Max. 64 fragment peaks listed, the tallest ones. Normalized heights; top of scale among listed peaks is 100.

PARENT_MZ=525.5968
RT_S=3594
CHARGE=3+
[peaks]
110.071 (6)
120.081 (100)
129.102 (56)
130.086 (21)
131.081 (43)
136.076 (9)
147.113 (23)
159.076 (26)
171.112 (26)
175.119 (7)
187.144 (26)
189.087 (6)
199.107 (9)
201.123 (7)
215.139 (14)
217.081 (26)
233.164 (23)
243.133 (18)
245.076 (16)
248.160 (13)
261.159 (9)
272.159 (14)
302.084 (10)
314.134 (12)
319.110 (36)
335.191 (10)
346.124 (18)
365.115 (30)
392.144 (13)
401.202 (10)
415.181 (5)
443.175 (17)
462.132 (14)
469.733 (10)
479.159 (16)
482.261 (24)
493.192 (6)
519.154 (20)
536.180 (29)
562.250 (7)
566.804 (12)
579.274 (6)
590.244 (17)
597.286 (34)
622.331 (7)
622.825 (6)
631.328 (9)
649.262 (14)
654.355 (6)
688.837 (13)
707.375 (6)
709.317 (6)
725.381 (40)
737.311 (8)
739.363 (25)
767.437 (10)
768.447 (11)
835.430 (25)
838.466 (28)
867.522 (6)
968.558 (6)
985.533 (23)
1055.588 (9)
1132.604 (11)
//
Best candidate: PTDEFFLKDFSTK
Estimated confidence: almost certain, 99%
Calculated mass: 1573.7664 Da; Error: +1.4 ppm; Explained intensity: 60%; Protein match: Collagen alpha-3(VI) chain (COL6A3, P12111); Protein positions: 1687-1699; Measured neutral mass: 1573.769 Da; Order taken from the database: none
Peaks accounted for: imm. F at 120.081 | y(1)-H2O at 129.102 | y(6) at 725.381 | y(5) at 597.286 | y(7) at 838.466 | int TD at 217.081 | a(2) at 171.112 | y(12)^2+ at 739.363 | y(4) at 482.261 | y(8) at 985.533 | int FL-CO at 233.164 | y(1) at 147.113 | y(1)-NH3 at 130.086 | int TDE at 346.124 | b(4) at 443.175 | b(5) at 590.244 | int DE at 245.076 | int DEF at 392.144 | y(11)^2+ at 688.837 | y(2) at 248.160 | y(9)^2+ at 566.804 | b(3) at 314.134 | y(9) at 1132.604 | y(3) at 335.191 | b(2) at 199.107 | y(10)^2+ at 631.328 | int FL at 261.159 | b(6) at 737.311 | a(5) at 562.250 | int ST at 189.087 | a(6) at 709.317 | y(5)-H2O at 579.274 | y(6)-H2O at 707.375 | int TDEF at 493.192 | a(4) at 415.181

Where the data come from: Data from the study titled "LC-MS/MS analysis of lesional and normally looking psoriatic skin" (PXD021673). Sample source (organism): Homo sapiens. Label-free proteomics of skin biopsies comparing lesional and normally looking (uninvolved) skin of plaque psoriasis patients with skin of healthy volunteers. Each patient gave a paired lesional and uninvolved biopsy; volunteers gave one biopsy each (5 per group). Differentially expressed proteins were examined for metabolic changes and estrogen-responsive proteins. Recorded for this sample: material: healthy skin; clinical group: healthy volunteer. Digest: trypsin. Acquisition details: instrument Q Exactive, fragmentation HCD.